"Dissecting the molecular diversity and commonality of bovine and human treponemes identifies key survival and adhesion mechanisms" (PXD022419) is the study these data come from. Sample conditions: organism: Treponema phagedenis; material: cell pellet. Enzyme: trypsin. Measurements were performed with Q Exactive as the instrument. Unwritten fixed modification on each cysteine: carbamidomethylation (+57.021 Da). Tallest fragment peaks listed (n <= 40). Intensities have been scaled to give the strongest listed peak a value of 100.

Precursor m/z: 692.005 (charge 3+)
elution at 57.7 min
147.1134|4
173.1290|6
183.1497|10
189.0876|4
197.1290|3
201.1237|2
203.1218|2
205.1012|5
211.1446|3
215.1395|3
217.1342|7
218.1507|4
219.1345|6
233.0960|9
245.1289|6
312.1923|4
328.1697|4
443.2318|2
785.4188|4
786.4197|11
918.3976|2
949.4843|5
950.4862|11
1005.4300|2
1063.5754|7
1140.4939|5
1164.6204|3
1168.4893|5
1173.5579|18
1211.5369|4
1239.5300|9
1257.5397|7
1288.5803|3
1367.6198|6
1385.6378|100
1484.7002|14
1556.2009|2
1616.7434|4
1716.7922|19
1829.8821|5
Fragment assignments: 147.1134 [y(1)+], 218.1507 [y(2)+], 1173.5579 [y(10)+], 1288.5803 [y(11)+], 1385.6378 [y(12)+], 1484.7002 [y(13)+], 1716.7922 [y(15)+], 1829.8821 [y(16)+], 245.1289 [b(2)+], 786.4197 [b(7)+], 201.1237 [y(2)-NH3+], 1367.6198 [y(12)-H2O+], 217.1342 [a(2)+], 183.1497 [int. PI-CO], 197.1290 [int. VP], 205.1012 [int. TM-CO], 211.1446 [int. PI], 215.1395 [int. IT], 233.0960 [int. TM], 312.1923 [int. PIT], 328.1697 [int. MVP], 443.2318 [int. PITM]
Call: FPITMVPDTFGRDESYAK
Estimated probability: 0.90
Next best: none close
Modifications: none; Elemental formula: C94H140N22O29S; Calculated mass: 2072.9877 Da; Intensity explained: 73%; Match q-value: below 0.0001; Protein match: Lysine--tRNA ligase (lysS, A0AAE6IV12); Protein positions: 96-113; Measured neutral mass: 2072.993 Da; Order taken from the database: F1-P2, T4-M5, T9-Y16